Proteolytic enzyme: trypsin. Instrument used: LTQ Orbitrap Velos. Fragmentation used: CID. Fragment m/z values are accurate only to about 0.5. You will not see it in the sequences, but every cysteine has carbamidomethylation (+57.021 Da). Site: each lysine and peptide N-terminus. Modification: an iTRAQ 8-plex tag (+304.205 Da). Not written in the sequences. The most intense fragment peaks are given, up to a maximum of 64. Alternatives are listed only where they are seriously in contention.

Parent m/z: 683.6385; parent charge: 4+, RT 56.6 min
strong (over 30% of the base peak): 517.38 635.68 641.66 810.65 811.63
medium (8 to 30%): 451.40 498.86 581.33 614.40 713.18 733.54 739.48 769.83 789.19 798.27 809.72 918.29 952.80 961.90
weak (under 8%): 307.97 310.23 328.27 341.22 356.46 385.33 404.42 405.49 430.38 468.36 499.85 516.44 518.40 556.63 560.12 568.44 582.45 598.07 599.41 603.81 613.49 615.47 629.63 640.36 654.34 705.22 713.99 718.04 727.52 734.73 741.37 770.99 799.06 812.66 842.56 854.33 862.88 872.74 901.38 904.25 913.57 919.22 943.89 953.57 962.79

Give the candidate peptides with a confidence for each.
VLPPVPTEGLTPDDVPALADRVR
Reliability: almost certain, 99%

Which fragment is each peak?
404.42	b1
430.38	y3
498.86	y9^2
517.38	b2
518.40	b2+i
614.40	b3
615.47	b3+i
641.66	y18^3
713.18	y13^2
739.48	y21^3
769.83	y14^2
789.19	y15-18^2
798.27	y15^2
810.65	b5
811.63	b5+i
918.29	b15^2
952.80	y18-18^2
961.90	y18^2

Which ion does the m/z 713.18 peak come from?
m/z 713.18, ion y13^2, the last 13 residues (TPDDVPALADRVR), charge 2+.

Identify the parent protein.
1-acyl-sn-glycerol-3-phosphate acyltransferase (Agpat1, F7EQT9, Rattus norvegicus), residues 314 to 336.